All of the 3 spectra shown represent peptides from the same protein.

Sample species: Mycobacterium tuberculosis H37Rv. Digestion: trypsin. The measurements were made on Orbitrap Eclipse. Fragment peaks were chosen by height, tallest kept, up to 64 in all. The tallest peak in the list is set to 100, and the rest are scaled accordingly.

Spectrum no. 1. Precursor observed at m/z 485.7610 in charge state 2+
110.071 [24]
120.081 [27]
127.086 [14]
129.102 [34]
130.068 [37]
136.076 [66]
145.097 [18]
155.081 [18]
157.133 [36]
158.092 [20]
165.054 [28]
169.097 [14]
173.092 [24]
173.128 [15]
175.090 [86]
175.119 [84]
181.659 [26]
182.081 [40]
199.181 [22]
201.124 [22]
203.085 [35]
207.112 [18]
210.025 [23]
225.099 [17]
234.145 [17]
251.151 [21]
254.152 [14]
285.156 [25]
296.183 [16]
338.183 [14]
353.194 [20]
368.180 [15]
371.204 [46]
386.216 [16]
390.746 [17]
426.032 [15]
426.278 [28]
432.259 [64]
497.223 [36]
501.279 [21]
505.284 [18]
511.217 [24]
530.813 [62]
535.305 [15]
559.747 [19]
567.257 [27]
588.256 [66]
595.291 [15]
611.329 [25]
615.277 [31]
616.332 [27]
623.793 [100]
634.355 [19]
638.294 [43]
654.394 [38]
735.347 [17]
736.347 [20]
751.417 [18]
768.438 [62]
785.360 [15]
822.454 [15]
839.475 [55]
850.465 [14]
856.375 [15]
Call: MANGLLHSK
Certainty: confident
Fragment assignments:
- a2, 175.090
- y7, 768.438
- y8, 839.475
- y3, 371.204
- y6, 654.394
- b2, 203.085
- y1-18, 129.102
- internal-NGL, 285.156
- imm. H, 110.071
- y3-18, 353.194
- y7-17, 751.417
- y2, 234.145
- y8-17, 822.454
- internal-LHS, 338.183

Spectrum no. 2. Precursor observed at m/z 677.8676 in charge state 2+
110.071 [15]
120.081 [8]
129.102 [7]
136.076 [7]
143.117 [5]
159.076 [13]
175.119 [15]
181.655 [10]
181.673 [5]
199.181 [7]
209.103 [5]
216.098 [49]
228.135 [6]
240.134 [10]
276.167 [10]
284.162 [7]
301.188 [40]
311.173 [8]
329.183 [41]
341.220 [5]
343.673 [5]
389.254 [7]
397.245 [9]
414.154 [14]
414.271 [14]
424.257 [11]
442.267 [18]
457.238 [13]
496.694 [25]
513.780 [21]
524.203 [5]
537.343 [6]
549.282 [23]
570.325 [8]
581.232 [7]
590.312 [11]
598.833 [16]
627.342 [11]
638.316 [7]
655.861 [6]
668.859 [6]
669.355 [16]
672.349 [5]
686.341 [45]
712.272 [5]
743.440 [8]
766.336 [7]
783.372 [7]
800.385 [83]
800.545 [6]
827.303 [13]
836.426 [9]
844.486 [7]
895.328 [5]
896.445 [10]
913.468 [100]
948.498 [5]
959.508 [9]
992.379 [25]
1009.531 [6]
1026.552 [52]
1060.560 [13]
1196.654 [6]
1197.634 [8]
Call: TGGLLLNHC[+57.0215]ITR
Certainty: confident
Fragment assignments:
- y7, 913.468
- y6, 800.385
- y8, 1026.552
- b3, 216.098
- y5, 686.341
- b4, 329.183
- a4, 301.188
- y4, 549.282
- y8(2+), 513.780
- b5, 442.267
- prec-17(2+), 669.355
- y10(2+), 598.833
- imm. H, 110.071
- y1, 175.119
- a5, 414.271
- b2, 159.076
- y7(2+), 457.238
- y11(2+), 627.342
- b5-18, 424.257
- y7-17, 896.445
- y2, 276.167
- b4-18, 311.173
- y9(2+), 570.325
- y3, 389.254
- prec-18(2+), 668.859
- internal-LN, 228.135
- b6-18, 537.343
- y10, 1196.654
- y8-17, 1009.531
- internal-LLN, 341.220
Likely co-fragmented peptide: HAGQDLTLHTDTPSTIAVR, charge 3, m/z 678.35; its peaks: b2 209.103, y7 743.440, b8 836.426, y8 844.486, y10 1060.560

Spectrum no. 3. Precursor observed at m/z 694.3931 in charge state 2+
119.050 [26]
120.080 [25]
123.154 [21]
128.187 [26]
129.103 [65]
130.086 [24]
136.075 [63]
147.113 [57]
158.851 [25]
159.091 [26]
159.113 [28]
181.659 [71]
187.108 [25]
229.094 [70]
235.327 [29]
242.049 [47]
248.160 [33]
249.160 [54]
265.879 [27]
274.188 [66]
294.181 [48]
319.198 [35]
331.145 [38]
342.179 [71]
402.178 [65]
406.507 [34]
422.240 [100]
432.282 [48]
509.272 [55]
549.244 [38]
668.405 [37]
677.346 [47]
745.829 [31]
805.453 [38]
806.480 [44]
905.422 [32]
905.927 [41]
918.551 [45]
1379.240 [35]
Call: NNLQLHHVLATK
Certainty: confident
Fragment assignments:
- b3, 342.179
- b2, 229.094
- y1-18, 129.103
- y1, 147.113
- y4, 432.282
- y8, 918.551
- y6, 668.405
- y3, 319.198
- y2, 248.160
- y1-17, 130.086

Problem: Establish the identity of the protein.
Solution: Probable fatty acid methyltransferase Rv3720 (Rv3720, O69687).

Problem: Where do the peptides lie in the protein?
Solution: MANGLLHSK (131-139), TGGLLLNHCITR (294-305), NNLQLHHVLATK (399-410).

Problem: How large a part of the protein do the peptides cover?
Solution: Covered residues: 33/427 (8%).